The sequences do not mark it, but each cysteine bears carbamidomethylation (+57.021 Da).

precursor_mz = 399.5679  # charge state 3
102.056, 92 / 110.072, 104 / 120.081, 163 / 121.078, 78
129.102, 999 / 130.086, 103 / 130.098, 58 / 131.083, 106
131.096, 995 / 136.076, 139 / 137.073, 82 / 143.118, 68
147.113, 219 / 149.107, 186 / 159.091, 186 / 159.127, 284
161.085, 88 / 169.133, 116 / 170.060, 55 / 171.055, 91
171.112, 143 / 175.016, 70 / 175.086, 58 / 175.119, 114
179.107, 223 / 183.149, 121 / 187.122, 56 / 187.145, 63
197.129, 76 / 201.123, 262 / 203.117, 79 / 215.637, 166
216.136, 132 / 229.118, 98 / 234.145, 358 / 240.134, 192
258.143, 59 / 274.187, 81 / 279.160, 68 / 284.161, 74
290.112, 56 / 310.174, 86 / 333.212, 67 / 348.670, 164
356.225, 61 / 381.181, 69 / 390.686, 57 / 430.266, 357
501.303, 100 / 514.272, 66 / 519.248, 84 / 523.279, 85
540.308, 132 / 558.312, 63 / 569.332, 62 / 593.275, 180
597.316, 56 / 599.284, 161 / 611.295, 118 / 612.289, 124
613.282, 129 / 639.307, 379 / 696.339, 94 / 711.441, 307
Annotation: 129.10 y1-H2O, 234.15 y2, 430.27 y4, 711.44 y7, 201.12 a2, 147.11 y1, 215.64 y4 2+, 216.14 y2-H2O, 540.31 y10-H2O 2+, 130.09 y1-NH3, 501.30 y5, 229.12 b2, 102.06 immonium E, 284.16 int(PVS), 333.21 y3, 356.23 y7 2+
Best hit: VEEKPIAPVSK
Probability: 99%
Chemical formula: C54H93N13O17; Calculated monoisotopic mass: 1195.6812 Da; Explained intensity: 36%; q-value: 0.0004; Protein: Uncharacterized protein (LOC112274277, A0A2K1IR35); Neutral mass: 1195.682 Da; Order taken from the database: V1-E2, E3-K4, P5-I6

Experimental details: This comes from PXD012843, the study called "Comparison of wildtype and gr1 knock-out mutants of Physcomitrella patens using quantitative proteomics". The sample comes from Physcomitrium patens. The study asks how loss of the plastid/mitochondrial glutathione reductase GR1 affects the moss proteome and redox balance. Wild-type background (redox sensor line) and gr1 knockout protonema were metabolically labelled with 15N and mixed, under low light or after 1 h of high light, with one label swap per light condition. Conditions of this sample: material: protonema; treatment: high light; time: 1 h; mixed genotypes: wild type background (plastid roGFP2 sensor line) and gr1 knockout. Digestion was done with trypsin. The measurements used Q Exactive as the mass spectrometer and HCD for fragmentation.